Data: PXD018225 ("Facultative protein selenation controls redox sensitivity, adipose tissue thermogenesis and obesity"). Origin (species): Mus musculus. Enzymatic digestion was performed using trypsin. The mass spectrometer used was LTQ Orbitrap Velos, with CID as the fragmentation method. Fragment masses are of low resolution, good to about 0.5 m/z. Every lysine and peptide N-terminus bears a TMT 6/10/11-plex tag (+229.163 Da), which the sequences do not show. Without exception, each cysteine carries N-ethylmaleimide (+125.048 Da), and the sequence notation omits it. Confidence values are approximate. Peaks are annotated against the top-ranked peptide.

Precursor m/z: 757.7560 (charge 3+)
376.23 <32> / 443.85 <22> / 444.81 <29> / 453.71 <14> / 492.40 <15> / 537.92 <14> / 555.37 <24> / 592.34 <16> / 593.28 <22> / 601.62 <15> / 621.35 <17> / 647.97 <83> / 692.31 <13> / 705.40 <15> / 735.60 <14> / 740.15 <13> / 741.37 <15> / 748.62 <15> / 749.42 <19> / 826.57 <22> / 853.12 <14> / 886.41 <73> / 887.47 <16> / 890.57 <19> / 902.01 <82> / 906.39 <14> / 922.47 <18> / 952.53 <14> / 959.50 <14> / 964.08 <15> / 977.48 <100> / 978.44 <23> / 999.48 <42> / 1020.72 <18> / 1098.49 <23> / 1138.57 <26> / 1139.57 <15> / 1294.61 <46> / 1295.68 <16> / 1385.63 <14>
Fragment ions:
- 492.40: y4
- 621.35: y5 +E
- 749.42: y6 +Q
- 886.41: y7 +H
- 443.85: y7 2+
- 999.48: y8 +L
- 1098.49: y9 +V
- 1294.61: y11 +PV
- 647.97: y11 2+
- 592.34: b3 +TFN
- 705.40: b4 +L
- 906.39: b6 +NS
- 453.71: b6 2+
- 977.48: b7 +A
- 537.92: b8 2+ +P
- 1385.63: b11 +VVL
- 890.57: b14 2+ +HQE
- 964.08: b15 2+ +F
- 1020.72: b16 2+ +L
- 959.50: b7-H2O
- 887.47: y7 isotope
- 978.44: b7 isotope
- 1295.68: y11 isotope
Peptide call: TFNLNSAPVVLHQEFLGR
Confidence: very strong, 99%
Modified residues: only the fixed ones
Formula: C101[13C]4H164N27[15N]O28
Cleavages seen: 13 of 17
Protein match: All trans-polyprenyl-diphosphate synthase PDSS2 (Pdss2, Q33DR3)
Organism: Mus musculus
Order not shown by the fragments: T1-N3, N5-S6, G17-R18